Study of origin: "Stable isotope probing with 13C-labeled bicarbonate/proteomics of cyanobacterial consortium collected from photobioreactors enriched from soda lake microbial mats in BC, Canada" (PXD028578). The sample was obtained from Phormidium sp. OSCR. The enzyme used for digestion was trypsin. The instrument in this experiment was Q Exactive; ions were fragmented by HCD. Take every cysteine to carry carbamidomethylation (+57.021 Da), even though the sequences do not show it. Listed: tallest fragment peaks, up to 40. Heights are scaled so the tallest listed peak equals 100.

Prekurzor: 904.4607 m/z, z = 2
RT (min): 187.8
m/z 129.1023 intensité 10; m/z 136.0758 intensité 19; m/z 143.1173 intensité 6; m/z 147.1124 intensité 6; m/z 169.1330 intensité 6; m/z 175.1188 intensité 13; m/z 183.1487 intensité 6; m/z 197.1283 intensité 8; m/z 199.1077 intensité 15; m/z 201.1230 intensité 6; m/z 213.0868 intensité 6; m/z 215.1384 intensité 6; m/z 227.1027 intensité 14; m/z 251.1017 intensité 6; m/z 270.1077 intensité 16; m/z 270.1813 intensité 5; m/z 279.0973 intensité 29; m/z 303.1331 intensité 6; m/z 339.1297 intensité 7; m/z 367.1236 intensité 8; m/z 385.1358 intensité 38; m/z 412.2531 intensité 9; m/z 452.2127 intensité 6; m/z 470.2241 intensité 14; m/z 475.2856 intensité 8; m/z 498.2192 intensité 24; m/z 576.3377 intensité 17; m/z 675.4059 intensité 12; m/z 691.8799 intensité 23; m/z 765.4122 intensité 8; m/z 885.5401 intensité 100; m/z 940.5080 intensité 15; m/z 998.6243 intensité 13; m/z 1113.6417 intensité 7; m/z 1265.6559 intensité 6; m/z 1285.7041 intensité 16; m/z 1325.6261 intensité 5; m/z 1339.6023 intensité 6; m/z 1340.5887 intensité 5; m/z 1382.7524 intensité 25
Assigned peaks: 147.11 -> y1, 475.29 -> y5, 576.34 -> y6, 675.41 -> y7, 885.54 -> y9, 998.62 -> y10, 1113.64 -> y11, 1285.70 -> y13, 1382.75 -> y14, 691.88 -> y14++, 765.41 -> y15++, 279.10 -> b2, 129.10 -> y1-H2O, 251.10 -> a2, 201.12 -> internal VT, 270.11 -> internal PGD, 385.14 -> internal PGDD, 498.22 -> internal PGDDI, 136.08 -> imm(Y)
Assignment: YDFPGDDIPIVTGSALK (confidence 0.99)
PTMs: none
Elemental formula: C83H126N18O27
Calculated monoisotopic mass: 1806.9040 Da
Mass error: +1.6 ppm
Intensity explained: 69%
Cleavages seen: 10 of 16
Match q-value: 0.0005
Precursor neutral mass: 1806.907 Da
Cleavage: one end was not made by the enzyme
Order not shown by the fragments: Y1-D2, G5-D6, P9-I10, G13-L16